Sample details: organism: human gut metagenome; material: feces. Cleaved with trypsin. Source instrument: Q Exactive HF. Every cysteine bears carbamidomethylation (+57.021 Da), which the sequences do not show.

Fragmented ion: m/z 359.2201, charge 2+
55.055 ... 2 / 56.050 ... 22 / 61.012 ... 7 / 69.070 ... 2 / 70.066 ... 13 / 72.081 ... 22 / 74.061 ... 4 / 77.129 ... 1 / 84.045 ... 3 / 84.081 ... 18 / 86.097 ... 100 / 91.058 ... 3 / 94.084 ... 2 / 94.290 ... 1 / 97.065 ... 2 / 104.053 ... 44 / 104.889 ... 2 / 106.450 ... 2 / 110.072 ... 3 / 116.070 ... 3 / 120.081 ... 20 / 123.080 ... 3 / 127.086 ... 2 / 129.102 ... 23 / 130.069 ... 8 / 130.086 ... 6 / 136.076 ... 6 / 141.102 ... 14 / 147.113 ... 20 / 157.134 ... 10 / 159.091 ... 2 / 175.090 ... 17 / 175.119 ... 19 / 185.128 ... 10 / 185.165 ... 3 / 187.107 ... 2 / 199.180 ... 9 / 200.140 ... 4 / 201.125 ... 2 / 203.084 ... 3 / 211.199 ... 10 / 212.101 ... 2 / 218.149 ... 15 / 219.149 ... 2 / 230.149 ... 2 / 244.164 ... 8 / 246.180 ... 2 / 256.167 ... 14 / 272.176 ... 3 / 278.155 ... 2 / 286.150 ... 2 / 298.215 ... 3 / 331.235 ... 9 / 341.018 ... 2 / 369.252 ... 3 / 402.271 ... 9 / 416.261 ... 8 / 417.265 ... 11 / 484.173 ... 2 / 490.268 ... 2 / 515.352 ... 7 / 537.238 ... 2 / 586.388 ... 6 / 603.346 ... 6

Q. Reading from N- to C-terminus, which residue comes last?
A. Lysine, i.e. K.

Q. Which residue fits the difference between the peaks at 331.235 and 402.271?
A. The step is 71.036; alanine (A) has residue mass 71.037 and matches it.

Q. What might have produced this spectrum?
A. MAIALAK - 98%

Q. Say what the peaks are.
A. 84.081 imm(K-NH3), 86.097 imm(L/I), 104.053 imm(M), 129.102 y1-H2O, 130.086 y1-NH3, 147.113 y1, 157.134 internal-AI-CO, 175.090 a2, 185.128 internal-AI, 200.140 y2-H2O, 201.125 y2-NH3, 203.084 b2, 218.149 y2, 256.167 internal-AIA, 331.235 y3, 369.252 internal-AIAL, 402.271 y4, 515.352 y5, 586.388 y6

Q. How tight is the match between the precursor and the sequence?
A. By calculation the m/z is 359.2200, which means an error of +0.2 ppm.

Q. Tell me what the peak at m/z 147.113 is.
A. You are looking at y1 at m/z 147.113, which corresponds to the last residue (K), charge 1+.

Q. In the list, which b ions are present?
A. b2.

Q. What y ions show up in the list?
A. y1, y2, y3, y4, y5 and y6.